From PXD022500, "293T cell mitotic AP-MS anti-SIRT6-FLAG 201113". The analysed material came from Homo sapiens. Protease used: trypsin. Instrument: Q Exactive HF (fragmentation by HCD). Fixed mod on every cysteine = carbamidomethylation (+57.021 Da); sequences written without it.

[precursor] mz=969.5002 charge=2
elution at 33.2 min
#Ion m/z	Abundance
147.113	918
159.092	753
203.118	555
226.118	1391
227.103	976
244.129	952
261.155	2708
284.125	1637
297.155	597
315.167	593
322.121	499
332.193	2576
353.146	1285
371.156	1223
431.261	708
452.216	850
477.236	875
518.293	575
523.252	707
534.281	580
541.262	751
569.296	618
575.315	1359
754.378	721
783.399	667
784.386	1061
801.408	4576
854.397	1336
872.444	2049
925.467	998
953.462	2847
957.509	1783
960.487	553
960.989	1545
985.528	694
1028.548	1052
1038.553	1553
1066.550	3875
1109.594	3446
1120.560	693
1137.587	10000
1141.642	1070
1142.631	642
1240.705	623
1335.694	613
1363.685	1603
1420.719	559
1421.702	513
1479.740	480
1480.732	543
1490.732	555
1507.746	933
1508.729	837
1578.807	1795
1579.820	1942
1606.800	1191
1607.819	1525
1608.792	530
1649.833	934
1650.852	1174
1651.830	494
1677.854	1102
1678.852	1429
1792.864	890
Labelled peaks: {"147.113": "y1 +K", "261.155": "y2 +N", "332.193": "y3 +A", "431.261": "y4 +V", "518.293": "y5 +S", "575.315": "y6 +G", "801.408": "y8 +PE", "872.444": "y9 +A", "985.528": "y10 +L", "854.397": "b6", "953.462": "b7 +V", "1066.550": "b8 +L", "1137.587": "b9 +A", "569.296": "b9²⁺", "1363.685": "b11 +PE", "1420.719": "b12 +G", "1507.746": "b13 +S", "754.378": "b13²⁺", "1606.800": "b14 +V", "1677.854": "b15 +A", "244.129": "y2-NH3", "315.167": "y3-NH3", "783.399": "y8-H2O", "784.386": "y8-NH3", "1120.560": "b9-NH3", "925.467": "a7", "1038.553": "a8", "1109.594": "a9", "1335.694": "a11", "1479.740": "a13", "1578.807": "a14", "960.487": "prec-H2O²⁺", "960.989": "prec-NH3²⁺", "227.103": "internal-PE", "284.125": "internal-PEG", "371.156": "internal-PEGS", "541.262": "internal-PEGSVA", "1480.732": "a13 13C", "1579.820": "a14 13C", "1678.852": "b15 13C"}
Suggested sequence: (carb)-RFMQTFVLAPEGSVANK - 45%